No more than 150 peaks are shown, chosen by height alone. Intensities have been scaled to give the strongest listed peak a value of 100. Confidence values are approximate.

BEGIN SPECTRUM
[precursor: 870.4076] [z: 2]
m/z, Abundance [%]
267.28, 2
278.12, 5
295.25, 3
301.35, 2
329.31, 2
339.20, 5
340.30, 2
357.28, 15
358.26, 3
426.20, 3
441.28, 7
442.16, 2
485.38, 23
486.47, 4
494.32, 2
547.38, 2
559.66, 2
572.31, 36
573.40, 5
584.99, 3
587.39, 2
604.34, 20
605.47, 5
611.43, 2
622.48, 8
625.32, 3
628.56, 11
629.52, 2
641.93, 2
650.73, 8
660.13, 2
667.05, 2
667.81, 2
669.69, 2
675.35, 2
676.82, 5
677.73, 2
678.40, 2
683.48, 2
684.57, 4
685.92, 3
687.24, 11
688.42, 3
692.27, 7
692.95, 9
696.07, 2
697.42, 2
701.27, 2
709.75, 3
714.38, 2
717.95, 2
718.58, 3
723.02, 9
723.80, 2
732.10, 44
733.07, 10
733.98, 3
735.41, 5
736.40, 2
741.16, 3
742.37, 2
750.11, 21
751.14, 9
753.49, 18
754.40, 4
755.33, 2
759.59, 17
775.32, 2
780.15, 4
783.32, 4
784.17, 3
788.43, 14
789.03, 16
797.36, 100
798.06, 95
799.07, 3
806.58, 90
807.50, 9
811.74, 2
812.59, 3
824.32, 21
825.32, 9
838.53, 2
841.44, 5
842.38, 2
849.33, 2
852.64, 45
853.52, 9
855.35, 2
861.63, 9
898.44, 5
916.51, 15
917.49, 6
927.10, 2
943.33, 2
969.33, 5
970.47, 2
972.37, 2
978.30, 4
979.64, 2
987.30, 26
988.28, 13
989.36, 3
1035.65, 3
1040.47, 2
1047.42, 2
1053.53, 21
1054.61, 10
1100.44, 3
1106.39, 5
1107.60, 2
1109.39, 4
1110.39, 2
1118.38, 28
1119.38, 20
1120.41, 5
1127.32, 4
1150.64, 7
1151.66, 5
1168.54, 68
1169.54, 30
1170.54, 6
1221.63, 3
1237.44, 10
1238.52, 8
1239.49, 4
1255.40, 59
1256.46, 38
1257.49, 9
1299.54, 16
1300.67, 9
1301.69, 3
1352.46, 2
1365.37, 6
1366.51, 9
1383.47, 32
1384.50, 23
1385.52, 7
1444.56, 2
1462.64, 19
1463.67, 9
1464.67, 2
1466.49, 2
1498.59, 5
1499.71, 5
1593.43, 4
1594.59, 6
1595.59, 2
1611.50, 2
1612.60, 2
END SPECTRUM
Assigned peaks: [(278.12, "y2"), (339.20, "b3-H2O"), (357.28, "b3"), (358.26, "b3 iso1"), (441.28, "y3"), (442.16, "y3 iso1"), (485.38, "b4"), (486.47, "b4 iso1"), (572.31, "y4"), (573.40, "y4 iso1"), (604.34, "b5-H2O"), (622.48, "b5"), (628.56, "y9^2"), (687.24, "y5"), (688.42, "y5 iso1"), (732.10, "b11^2"), (735.41, "b6-H2O"), (750.11, "y11^2"), (753.49, "b6"), (754.40, "b6 iso1"), (797.36, "b12^2 or y12-H2O^2"), (806.58, "y12^2"), (824.32, "y6"), (825.32, "y6 iso1"), (861.63, "parent-H2O^2"), (898.44, "b7-H2O"), (916.51, "b7"), (917.49, "b7 iso1"), (969.33, "y7-H2O"), (987.30, "y7"), (988.28, "y7 iso1"), (1053.53, "b8"), (1054.61, "b8 iso1"), (1100.44, "y8-H2O"), (1118.38, "y8"), (1119.38, "y8 iso1"), (1150.64, "b9-H2O"), (1151.66, "b9-H2O iso1"), (1168.54, "b9"), (1169.54, "b9 iso1"), (1237.44, "y9-H2O"), (1255.40, "y9"), (1256.46, "y9 iso1"), (1299.54, "b10"), (1300.67, "b10 iso1"), (1366.51, "y10-NH3"), (1383.47, "y10"), (1384.50, "y10 iso1"), (1444.56, "b11-H2O"), (1462.64, "b11"), (1463.67, "b11 iso1"), (1498.59, "y11"), (1499.71, "y11 iso1"), (1594.59, "y12-NH3"), (1595.59, "y12-NH3 iso1")]
Rank 1: KIDKHMYHDMYMK (prob. 0.99)
Modified residues: none | Precursor mass error: +0.8 ppm | Intensity explained: 67% | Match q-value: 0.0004 | Residues whose order the peaks leave open: M12-K13

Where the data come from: Material from Oryza sativa was analysed. Experimental condition: material: undifferentiated cultured cells; extract: tryptic digest. Protease used: trypsin. The instrument was LTQ Orbitrap. MS2 resolution: low (0.5 m/z tolerance).